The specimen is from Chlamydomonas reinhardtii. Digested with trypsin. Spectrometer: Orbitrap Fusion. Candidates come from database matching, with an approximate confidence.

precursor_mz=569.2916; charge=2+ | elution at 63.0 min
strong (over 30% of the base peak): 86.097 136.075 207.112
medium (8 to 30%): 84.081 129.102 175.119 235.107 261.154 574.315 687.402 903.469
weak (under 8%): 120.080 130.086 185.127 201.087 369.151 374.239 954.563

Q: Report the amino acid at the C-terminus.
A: K = lysine.

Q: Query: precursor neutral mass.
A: The m/z less the proton mass (1.00728), all multiplied by 2, is 1136.569 Da.

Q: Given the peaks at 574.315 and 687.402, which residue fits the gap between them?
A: The gap is 113.087, which matches leucine or isoleucine (L/I), residue mass 113.084.

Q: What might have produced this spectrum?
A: AYSELAEINK [confident]

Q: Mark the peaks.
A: 261.154 = y2; 374.239 = y3; 574.315 = y5; 687.402 = y6; 903.469 = y8; 235.107 = b2; 129.102 = y1-H2O; 130.086 = y1-NH3; 207.112 = a2; 185.127 = internal LA; 201.087 = internal AE; 84.081 = imm. K-NH3; 86.097 = imm. L/I; 136.075 = imm. Y

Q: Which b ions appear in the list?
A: b2.

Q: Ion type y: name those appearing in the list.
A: y2, y3, y5, y6 and y8.

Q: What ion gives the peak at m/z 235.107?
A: m/z: 235.107 | Ion: b2 | Description: the first 2 residues (AY), charge 1+

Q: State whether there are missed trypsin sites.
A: The peptide contains none.